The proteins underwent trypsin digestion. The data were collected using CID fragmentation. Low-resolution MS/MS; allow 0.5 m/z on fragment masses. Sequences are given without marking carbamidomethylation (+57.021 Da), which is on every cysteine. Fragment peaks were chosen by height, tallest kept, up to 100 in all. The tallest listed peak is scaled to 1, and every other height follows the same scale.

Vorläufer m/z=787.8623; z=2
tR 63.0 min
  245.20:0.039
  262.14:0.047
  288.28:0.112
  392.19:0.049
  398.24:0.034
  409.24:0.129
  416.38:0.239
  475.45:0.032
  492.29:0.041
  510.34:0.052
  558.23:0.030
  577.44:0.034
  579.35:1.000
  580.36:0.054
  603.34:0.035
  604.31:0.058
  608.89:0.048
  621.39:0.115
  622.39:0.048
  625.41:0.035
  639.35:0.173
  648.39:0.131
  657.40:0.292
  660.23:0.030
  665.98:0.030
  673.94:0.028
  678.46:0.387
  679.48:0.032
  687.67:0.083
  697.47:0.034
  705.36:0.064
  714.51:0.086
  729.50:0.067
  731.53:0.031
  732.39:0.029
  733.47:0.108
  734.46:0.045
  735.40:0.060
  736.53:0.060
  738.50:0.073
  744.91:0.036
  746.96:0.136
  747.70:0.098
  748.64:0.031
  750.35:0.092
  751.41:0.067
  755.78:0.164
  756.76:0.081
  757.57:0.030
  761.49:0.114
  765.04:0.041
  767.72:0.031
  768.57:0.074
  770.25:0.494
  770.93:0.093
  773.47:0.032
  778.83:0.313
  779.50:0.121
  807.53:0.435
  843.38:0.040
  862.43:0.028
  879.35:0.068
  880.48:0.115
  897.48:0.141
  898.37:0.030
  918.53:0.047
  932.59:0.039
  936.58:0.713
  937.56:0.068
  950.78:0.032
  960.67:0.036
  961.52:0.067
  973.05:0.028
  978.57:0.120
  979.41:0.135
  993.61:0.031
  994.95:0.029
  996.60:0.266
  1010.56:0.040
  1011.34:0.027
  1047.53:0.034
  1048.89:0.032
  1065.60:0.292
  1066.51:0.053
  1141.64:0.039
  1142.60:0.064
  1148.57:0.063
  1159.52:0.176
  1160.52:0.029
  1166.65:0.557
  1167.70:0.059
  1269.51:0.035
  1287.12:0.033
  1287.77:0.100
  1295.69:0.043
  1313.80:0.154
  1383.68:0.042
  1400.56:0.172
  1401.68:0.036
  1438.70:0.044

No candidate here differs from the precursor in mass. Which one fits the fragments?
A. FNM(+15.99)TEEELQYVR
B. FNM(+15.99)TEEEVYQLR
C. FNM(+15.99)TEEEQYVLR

Best fit: B
In terms of matched b and y ions, the counts are 16 for A, 21 for B and 17 for C.

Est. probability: 99%
Interpreted peaks: b2-NH3 at 245.20, b2 at 262.14, y2 at 288.28, b3-NH3 at 392.19, b3 at 409.24, y3 at 416.38, b4-H2O at 492.29, b4 at 510.34, y4 at 579.35, y4 M+1 at 580.36, b5-H2O at 621.39, b5 at 639.35, y10-H2O²⁺ at 648.39, y10²⁺ at 657.40, y5 at 678.46, y5 M+1 at 679.48, y11²⁺ at 714.51, b6-H2O at 750.35, p-H2O²⁺ at 778.83, y6 at 807.53, b7-H2O at 879.35, b7-NH3 at 880.48, b7 at 897.48, b7 M+1 at 898.37, y7-H2O at 918.53, y7 at 936.58, y7 M+1 at 937.56, b8-H2O at 978.57, b8-NH3 at 979.41, b8 at 996.60, y8-H2O at 1047.53, y8 at 1065.60, y8 M+1 at 1066.51, b9-NH3 at 1142.60, y9-H2O at 1148.57, b9 at 1159.52, b9 M+1 at 1160.52, y9 at 1166.65, y9 M+1 at 1167.70, b10-H2O at 1269.51, y10-H2O at 1295.69, y10 at 1313.80, b11-NH3 at 1383.68, b11 at 1400.56, b11 M+1 at 1401.68